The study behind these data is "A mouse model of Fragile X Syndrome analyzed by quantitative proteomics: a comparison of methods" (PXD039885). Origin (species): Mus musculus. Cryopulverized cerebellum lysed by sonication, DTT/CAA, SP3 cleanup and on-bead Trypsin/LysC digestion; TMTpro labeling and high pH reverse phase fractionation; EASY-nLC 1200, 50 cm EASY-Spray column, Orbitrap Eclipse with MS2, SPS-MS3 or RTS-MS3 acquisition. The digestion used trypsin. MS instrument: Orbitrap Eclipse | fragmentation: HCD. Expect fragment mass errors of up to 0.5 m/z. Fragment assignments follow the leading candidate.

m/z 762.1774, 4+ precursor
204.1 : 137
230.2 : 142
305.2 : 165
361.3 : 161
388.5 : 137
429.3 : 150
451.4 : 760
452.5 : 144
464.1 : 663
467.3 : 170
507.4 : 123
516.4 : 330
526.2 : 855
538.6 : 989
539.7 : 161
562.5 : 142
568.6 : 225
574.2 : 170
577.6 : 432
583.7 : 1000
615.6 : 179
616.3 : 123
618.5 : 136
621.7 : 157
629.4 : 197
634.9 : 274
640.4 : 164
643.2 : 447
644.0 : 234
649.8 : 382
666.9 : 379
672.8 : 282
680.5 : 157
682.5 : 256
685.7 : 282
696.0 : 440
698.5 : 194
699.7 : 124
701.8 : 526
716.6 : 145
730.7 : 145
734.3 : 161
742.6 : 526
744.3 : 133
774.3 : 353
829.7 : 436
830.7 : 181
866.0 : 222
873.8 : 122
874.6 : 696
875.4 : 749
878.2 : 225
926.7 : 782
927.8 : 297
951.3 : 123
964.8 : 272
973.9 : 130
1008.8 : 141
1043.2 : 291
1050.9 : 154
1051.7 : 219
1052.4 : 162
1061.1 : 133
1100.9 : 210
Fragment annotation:
ion	m/z
y1 +K(+304.21)	451.4
y2 +S	538.6
y4 +GF	742.6
y5 +S	829.7
y6 +P	926.7
y6++	464.1
y7++ +S	507.4
b3 +(+304.21)-SLI	618.5
b4 +K(+304.21)	1050.9
b4++	526.2
b6++ +PH	643.2
b7++ +F	716.6
b8++ +D	774.3
b10++ +SN	874.6
b10+++	583.7
b12++ +PT	973.9
b14++ +SS	1061.1
b12-H2O++	964.8
b14-H2O++	1051.7
b12+++ or y10++	649.8
y1 isotope	452.5
y2 isotope	539.7
y5 isotope	830.7
y6 isotope	927.8
Best match: (+304.21)-SLIK(+304.21)PHFDSNPTSSPSGFSK(+304.21) 0.99
PTMs: a TMTpro tag on the N-terminus, a TMTpro tag on K4 and a TMTpro tag on K20
Molecular formula: C119[13C]21H220N28[15N]6O40
Matched intensity: 53%
Cleavages seen: 13 of 19
Protein match: Myelin transcription factor 1 (Myt1, Q8CFC2)
Location: 135-154
Taxon: Mus musculus